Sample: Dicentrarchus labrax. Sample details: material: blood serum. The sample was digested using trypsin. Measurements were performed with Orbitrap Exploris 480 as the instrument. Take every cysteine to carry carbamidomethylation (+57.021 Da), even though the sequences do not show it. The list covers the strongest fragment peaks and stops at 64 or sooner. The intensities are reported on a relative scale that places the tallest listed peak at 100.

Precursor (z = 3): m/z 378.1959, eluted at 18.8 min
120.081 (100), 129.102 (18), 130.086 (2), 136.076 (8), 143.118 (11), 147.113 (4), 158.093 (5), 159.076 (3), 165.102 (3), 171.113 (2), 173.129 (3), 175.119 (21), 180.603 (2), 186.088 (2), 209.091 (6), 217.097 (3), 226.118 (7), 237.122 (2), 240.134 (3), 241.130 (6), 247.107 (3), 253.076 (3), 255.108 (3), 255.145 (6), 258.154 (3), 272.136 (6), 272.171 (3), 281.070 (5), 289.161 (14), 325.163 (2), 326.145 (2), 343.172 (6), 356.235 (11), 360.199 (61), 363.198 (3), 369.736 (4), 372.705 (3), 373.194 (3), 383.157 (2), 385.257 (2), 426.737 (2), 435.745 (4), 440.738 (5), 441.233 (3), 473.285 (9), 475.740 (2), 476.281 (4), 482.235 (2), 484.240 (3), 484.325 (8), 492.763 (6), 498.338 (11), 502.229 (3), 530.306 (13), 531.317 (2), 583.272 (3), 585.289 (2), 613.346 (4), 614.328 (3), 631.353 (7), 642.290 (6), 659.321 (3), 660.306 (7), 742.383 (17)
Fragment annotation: 175.119 y1 +R | 289.161 y2 +N | 360.199 y3 +A | 180.603 y3++ | 473.285 y4 +L | 530.306 y5 +G | 631.353 y6 +T | 502.229 b4 | 660.306 b6 +TG | 158.093 y1-NH3 | 272.136 y2-NH3 | 343.172 y3-NH3 | 613.346 y6-H2O | 614.328 y6-NH3 | 742.383 y7-H2O | 435.745 y8-H2O++ | 642.290 b6-H2O | 217.097 a2 | 143.118 int GL-CO | 159.076 int TG | 171.113 int GL | 186.088 int AN | 226.118 int N[Ammonia-loss]K | 120.081 Imm-F
Putative peptide: FN[Ammonia-loss]KETGLANR (prob. 70%)